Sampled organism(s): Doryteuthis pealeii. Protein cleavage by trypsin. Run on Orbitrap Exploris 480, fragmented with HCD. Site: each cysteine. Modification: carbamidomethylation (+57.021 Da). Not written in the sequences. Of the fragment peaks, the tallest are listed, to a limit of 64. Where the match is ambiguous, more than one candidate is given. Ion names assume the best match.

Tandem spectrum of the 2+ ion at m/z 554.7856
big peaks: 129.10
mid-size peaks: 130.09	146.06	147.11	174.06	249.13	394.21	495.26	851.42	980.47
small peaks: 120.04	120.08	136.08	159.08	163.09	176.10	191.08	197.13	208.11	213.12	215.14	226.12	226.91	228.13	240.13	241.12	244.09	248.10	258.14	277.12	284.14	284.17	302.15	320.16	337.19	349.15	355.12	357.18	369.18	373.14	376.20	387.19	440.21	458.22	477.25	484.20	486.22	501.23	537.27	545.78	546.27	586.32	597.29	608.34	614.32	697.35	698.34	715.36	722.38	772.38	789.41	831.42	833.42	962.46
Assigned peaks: y1-H2O at 129.10; y1 at 147.11; y8 at 980.47; y1-NH3 at 130.09; y7 at 851.42; y4 at 495.26; y3 at 394.21; b2-H2O at 240.13; y2-NH3 at 320.16; b8 at 962.46; y6 at 722.38; b5 at 614.32; b4-NH3 at 484.20; prec-NH3²⁺ at 546.27; b5-NH3 at 597.29; y5 at 608.34; y2 at 337.19; b7 at 772.38; y7-H2O at 833.42; int(EEN) at 373.14; b2 at 258.14; int(LT) at 215.14; a5 at 586.32; b2-NH3 at 241.12; b6 at 715.36; int(EEN-H2O) at 355.12; b3 at 387.19; b4 at 501.23; int(GW(+3.99)) at 248.10; int(EN) at 244.09; int(TG) at 159.08; y3-H2O at 376.20; int(TGW(+3.99)) at 349.15; int(ENLT) at 458.22; b3-H2O at 369.18; prec-H2O²⁺ at 545.78; int(LT-H2O) at 197.13; int(ENL) at 357.18; int(NL) at 228.13; y4-H2O at 477.25; int(EENL) at 486.22; b6-NH3 at 698.34; b6-H2O at 697.35
Best hit: KEENLTGW(+3.99)K, 90%
PTMs: oxidation to kynurenine on W8; Calculated monoisotopic mass: 1107.5560 Da; Precursor error: +0.5 ppm; Protein: 70 kDa neurofilament protein (Q01241); Protein positions: 529-537; Observed mass: 1107.557 Da